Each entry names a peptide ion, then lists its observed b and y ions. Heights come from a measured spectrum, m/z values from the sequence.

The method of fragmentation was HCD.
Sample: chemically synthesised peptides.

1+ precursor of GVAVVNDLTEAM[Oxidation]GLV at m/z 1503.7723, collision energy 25
327.2027:20.0 b4;
736.3546:47.0 y7;
768.4250:47.0 b8;
849.4387:31.0 y8;
869.4727:42.0 b9;
998.5153:64.0 b10;
1069.5524:100.0 b11;
1078.5085:26.0 y10;
1177.5769:25.0 y11;
1216.5878:74.0 b12;
1273.6093:32.0 b13;
1386.6934:81.0 b14

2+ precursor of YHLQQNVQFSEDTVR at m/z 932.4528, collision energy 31
175.1190:9.0 y1;
274.1874:2.0 y2;
301.1295:100.0 b2;
375.2350:20.0 y3;
414.2136:45.0 b3;
490.2620:7.0 y4;
542.2722:9.0 b4;
619.3046:2.0 y5;
670.3307:5.0 b5;
706.3366:11.0 y6;
784.3737:6.0 b6;
850.9212:19.0 y14(2+);
853.4050:15.0 y7;
883.4421:7.0 b7;
981.4636:21.0 y8;
1011.5007:4.0 b8;
1080.5320:12.0 y9;
1158.5691:2.0 b9;
1194.5750:23.0 y10;
1322.6335:25.0 y11;
1450.6921:36.0 y12;
1489.6707:1.0 b12;
1563.7761:47.0 y13

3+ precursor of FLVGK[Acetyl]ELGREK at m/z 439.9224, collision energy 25
147.1128:1.0 y1;
261.1598:14.0 b2;
360.2282:1.0 b3;
451.2587:4.0 y7(2+);
479.7694:28.0 y8(2+);
489.2780:3.0 y4;
529.3036:100.0 y9(2+);
585.8457:19.0 y10(2+);
602.3621:4.0 y5;
731.4046:5.0 y6;
958.5316:3.0 y8

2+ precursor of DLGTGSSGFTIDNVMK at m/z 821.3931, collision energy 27
147.1128:17.0 y1;
229.1183:51.0 b2;
278.1533:36.0 y2;
286.1397:41.0 b3;
377.2217:10.0 y3;
387.1874:30.0 b4;
444.2089:15.0 b5;
491.2646:30.0 y4;
531.2409:11.0 b6;
556.2762:3.0 y10(2+);
599.7922:3.0 y11(2+);
606.2916:54.0 y5;
618.2729:6.0 b7;
628.3030:5.0 y12(2+);
675.2944:4.0 b8;
678.8268:18.0 y13(2+);
707.3376:39.0 y14(2+);
719.3756:32.0 y6;
763.8796:3.0 y15(2+);
820.4233:76.0 y7;
822.3629:7.0 b9;
923.4105:5.0 b10;
967.4918:34.0 y8;
1024.5132:87.0 y9;
1111.5452:84.0 y10;
1198.5773:48.0 y11;
1255.5988:100.0 y12;
1265.5645:1.0 b13;
1356.6464:15.0 y13;
1364.6328:5.0 b14;
1413.6678:33.0 y14;
1495.6733:2.0 b15

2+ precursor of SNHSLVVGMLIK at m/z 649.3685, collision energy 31
147.1128:45.0 y1;
202.0822:8.0 b2;
260.1969:35.0 y2;
339.1411:43.0 b3;
373.2809:14.0 y3;
397.7114:2.0 b8(2+);
426.1732:25.0 b4;
463.2317:8.0 b9(2+);
504.3214:4.0 y4;
519.7737:2.0 b10(2+);
539.2573:18.0 b5;
548.8310:100.0 y10(2+);
561.3429:26.0 y5;
605.8525:9.0 y11(2+);
638.3256:27.0 b6;
660.4113:32.0 y6;
737.3940:14.0 b7;
759.4797:37.0 y7;
794.4155:21.0 b8;
872.5638:48.0 y8;
925.4560:40.0 b9;
959.5958:87.0 y9;
1038.5400:27.0 b10;
1096.6547:10.0 y10;
1151.6241:4.0 b11

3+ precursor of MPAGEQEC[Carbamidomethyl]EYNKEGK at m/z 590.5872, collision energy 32
147.1128:14.0 y1;
204.1343:41.0 y2;
229.1005:8.0 b2;
300.1376:14.0 b3;
333.1768:18.0 y3;
357.1591:3.0 b4;
369.6927:4.0 y6(2+);
434.2140:2.0 y7(2+);
461.2718:15.0 y4;
486.2017:5.0 b5;
514.2293:9.0 y8(2+);
575.3148:23.0 y5;
578.7506:3.0 y9(2+);
614.2603:8.0 b6;
642.7799:11.0 y10(2+);
707.3012:6.0 y11(2+);
719.2923:2.0 b12(2+);
735.8119:56.0 y12(2+);
738.3781:26.0 y6;
743.3029:8.0 b7;
771.3304:71.0 y13(2+);
783.8136:3.0 b13(2+);
812.3243:5.0 b14(2+);
819.8569:100.0 y14(2+);
867.4207:17.0 y7;
903.3335:3.0 b8;
1027.4513:19.0 y8;
1032.3761:3.0 b9;
1156.4939:13.0 y9;
1284.5525:6.0 y10;
1413.5951:1.0 y11;
1470.6166:3.0 y12;
1541.6537:1.0 y13

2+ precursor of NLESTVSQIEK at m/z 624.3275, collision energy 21
147.1128:6.0 y1;
228.1343:76.0 b2;
276.1554:7.0 y2;
357.1768:29.0 b3;
389.2395:4.0 y3;
444.2089:8.0 b4;
510.7640:3.0 y9(2+);
517.2980:5.0 y4;
545.2566:3.0 b5;
567.3060:7.0 y10(2+);
604.3301:32.0 y5;
644.3250:5.0 b6;
703.3985:16.0 y6;
731.3570:2.0 b7;
804.4462:18.0 y7;
859.4156:1.0 b8;
891.4782:73.0 y8;
972.4996:3.0 b9;
1020.5208:100.0 y9;
1101.5422:3.0 b10